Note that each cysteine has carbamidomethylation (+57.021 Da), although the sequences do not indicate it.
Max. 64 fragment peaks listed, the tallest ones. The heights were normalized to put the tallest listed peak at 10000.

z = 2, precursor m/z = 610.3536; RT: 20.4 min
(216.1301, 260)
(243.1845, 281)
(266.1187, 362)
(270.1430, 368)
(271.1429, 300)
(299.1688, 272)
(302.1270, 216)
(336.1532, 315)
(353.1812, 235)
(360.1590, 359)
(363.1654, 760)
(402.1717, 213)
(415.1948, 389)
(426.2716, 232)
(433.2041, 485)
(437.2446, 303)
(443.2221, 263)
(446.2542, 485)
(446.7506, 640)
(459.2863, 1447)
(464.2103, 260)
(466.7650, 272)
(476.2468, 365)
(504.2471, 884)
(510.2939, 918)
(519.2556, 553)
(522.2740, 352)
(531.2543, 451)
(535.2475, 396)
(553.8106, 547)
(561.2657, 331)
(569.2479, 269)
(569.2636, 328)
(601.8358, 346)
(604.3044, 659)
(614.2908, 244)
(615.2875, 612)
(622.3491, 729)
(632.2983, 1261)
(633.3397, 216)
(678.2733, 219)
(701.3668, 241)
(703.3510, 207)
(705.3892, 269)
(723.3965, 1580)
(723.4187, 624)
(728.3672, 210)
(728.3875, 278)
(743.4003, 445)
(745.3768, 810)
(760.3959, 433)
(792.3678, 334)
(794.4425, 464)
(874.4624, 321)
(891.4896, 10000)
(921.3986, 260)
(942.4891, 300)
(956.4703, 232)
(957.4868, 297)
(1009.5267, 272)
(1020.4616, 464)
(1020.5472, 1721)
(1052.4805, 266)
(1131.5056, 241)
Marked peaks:
* 270.1430 = internal-PAT
* 336.1532 = internal-ATY
* 363.1654 = internal-YAQ
* 426.2716 = b4
* 433.2041 = internal-PATY
* 437.2446 = y8-H2O++
* 446.2542 = y8++
* 459.2863 = y4
* 464.2103 = internal-TYAQ
* 476.2468 = internal-YAQI
* 510.2939 = y9++
* 553.8106 = y10++
* 601.8358 = precursor-NH3++
* 622.3491 = y5
* 632.2983 = internal-PATYAQ
* 705.3892 = y6-H2O
* 723.3965 = y6
* 743.4003 = b7-H2O
* 794.4425 = y7
* 874.4624 = y8-NH3
* 891.4896 = y8
* 942.4891 = b9-H2O
Candidate: LSKPATYAQIK, probability 99%
Modifications: none; Chemical formula: C56H94N14O16; Theoretical neutral mass: 1218.6972 Da; Precursor mass error: -3.7 ppm; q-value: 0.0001; From protein: Glyceraldehyde-3-phosphate dehydrogenase (gapdhs, A0A8C9ZT13); Measured neutral mass: 1218.693 Da

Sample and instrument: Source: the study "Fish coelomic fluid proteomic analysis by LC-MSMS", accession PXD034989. Digest: trypsin. Mass spectrometer: timsTOF Pro.